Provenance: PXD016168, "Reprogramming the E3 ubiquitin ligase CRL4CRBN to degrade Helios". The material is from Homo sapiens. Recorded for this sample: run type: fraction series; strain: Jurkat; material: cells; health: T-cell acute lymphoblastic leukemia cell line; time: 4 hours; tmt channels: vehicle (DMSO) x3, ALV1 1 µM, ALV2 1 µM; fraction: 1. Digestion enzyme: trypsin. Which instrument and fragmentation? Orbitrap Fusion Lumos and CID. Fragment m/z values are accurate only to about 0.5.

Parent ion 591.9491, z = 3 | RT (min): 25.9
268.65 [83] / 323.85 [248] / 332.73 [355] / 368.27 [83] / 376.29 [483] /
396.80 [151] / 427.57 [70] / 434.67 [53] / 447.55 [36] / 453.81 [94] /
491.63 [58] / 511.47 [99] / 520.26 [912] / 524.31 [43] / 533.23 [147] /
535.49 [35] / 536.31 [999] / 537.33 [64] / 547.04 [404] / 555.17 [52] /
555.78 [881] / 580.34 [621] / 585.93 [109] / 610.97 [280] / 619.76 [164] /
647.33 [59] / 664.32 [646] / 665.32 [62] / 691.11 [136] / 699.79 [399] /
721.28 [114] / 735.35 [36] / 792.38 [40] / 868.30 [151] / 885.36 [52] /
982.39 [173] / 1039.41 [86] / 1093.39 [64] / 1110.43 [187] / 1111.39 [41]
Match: (tmt)-C(cam)TDDFNGAQC(cam)K(tmt) (prob. 0.99)
Monoisotopic mass: 1772.8228 Da; Intensity explained: 84%; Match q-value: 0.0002; Source protein: 26S proteasome regulatory subunit 6A (PSMC3, P17980); Species: Homo sapiens; Measured neutral mass: 1772.825 Da; Order not shown by the fragments: C1-D4
Identified fragments: 536.31 -> y2 | 520.26 -> b7++ | 555.78 -> b8++ | 664.32 -> y3 | 376.29 -> y1 | 547.04 -> b8-H2O++ | 699.79 -> b10++ | 332.73 -> y3++ | 610.97 -> b9-H2O++ | 1110.43 -> b8 | 982.39 -> b6 | 619.76 -> b9++ | 868.30 -> b5 | 396.80 -> y5++ | 721.28 -> b4 | 585.93 -> precursor-H2O+++ | 511.47 -> b7-H2O++ | 453.81 -> y6++ | 1039.41 -> b7 | 368.27 -> y4++ | 268.65 -> y2++ | 537.33 -> y2 isotope | 1093.39 -> b8-NH3 | 665.32 -> y3 isotope | 647.33 -> y3-NH3 | 491.63 -> b6++ | 434.67 -> b5++ | 1111.39 -> b8 isotope | 792.38 -> y5 | 735.35 -> y4